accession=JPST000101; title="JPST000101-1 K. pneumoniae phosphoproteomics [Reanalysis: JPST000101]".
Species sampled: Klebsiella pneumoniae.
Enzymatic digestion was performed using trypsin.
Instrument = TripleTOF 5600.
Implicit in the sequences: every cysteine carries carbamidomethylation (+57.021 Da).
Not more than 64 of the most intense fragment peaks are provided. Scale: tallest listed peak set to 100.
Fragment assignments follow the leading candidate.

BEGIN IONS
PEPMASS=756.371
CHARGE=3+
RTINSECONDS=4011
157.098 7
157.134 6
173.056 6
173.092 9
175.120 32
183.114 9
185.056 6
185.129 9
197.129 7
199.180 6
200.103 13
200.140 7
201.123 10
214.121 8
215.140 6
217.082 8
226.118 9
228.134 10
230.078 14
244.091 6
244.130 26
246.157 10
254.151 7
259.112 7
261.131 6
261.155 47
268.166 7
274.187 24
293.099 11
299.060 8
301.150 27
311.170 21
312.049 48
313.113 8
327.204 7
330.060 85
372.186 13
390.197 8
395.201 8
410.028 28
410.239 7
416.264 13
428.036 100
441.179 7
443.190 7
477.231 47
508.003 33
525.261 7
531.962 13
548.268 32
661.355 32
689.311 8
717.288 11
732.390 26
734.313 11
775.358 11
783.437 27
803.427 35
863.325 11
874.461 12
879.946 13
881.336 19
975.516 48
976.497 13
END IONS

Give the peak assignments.
975.516 → y10
477.231 → y4
261.155 → y2
803.427 → y8
548.268 → y5
661.355 → y6
301.150 → internal VNS
732.390 → y7
244.130 → y2-NH3
230.078 → b3
372.186 → y3-H2O
874.461 → y9
734.313 → b8
717.288 → b8-NH3
390.197 → y3
214.121 → internal GGV
443.190 → b5
327.204 → internal AAAL
173.056 → b2

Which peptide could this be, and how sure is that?
N[Deamidated]GGVNSGFM[Oxidation]IAQVTAAALASENK (prob. 0.95)

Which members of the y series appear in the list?
y2, y3, y4, y5, y6, y7, y8, y9 and y10.

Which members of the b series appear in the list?
b2, b3, b5 and b8.

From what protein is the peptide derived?
Histidine ammonia-lyase (hutH, A6T6L1), residues 376 to 398.

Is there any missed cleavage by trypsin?
No.